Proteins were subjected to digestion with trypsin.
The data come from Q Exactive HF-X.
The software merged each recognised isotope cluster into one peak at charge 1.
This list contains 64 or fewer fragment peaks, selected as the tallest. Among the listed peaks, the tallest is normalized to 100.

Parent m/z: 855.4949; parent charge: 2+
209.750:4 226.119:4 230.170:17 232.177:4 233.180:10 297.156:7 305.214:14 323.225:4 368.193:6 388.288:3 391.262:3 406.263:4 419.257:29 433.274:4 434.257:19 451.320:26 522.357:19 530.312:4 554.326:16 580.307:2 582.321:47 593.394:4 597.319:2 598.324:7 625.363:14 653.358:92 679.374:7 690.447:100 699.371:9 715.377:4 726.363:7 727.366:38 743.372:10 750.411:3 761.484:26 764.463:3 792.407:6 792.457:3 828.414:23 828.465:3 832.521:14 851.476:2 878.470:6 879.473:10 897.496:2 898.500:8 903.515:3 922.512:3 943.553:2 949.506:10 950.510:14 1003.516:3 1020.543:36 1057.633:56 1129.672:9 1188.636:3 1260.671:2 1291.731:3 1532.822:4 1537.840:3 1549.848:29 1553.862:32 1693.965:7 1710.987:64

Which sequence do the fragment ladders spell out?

The neutral mass of the precursor (m/z 855.4949, 2+) is 1708.975 Da.

The y ions, taken from the C-terminus, build up from water plus a proton (19.018):
y1 451.320: +432.302 = K(+304.21)
y2 522.357: +71.037 = A
y3 593.394: +71.037 = A
y4 690.447: +97.053 = P
y5 761.484: +71.037 = A
y6 832.521: +71.037 = A
y8 1057.633: +225.112 = a gap consistent with P + Q
y10 1291.731: +234.098 = a gap consistent with A + Y, or F + S, or H + P
Gap from the last y ion to MH+: 418.25 = N with the terminal +304.21

b ladder, read from the N-terminal end, beginning with a proton (1.007):
b1 419.257: +418.250 = N with the terminal +304.21
b2 582.321: +163.064 = Y
b3 653.358: +71.037 = A
b4 750.411: +97.053 = P
b5 878.470: +128.059 = Q
b6 949.506: +71.036 = A
b7 1020.543: +71.037 = A
b9 1188.636: +168.093 = a gap consistent with A + P
Last b ion to whole peptide (MH+, less water): 503.34 = a gap consistent with A + K(+304.21)

This spectrum was matched to [TMTpro]-NYAPQAAPAAK[TMTpro], which has a computed mass of 1708.976 Da.

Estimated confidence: 99%
Peaks accounted for:
226.119,internal PQ
297.156,internal APQ
305.214,whole tag
368.193,internal APQA
391.262,a1
419.257,b1
451.320,y1
522.357,y2
554.326,a2
582.321,b2
593.394,y3
625.363,a3
653.358,b3
690.447,y4
750.411,b4
761.484,y5
832.521,y6
878.470,b5
943.553,y7-NH3
949.506,b6
1003.516,b7-NH3
1020.543,b7
1057.633,y8
1188.636,b9
1291.731,y10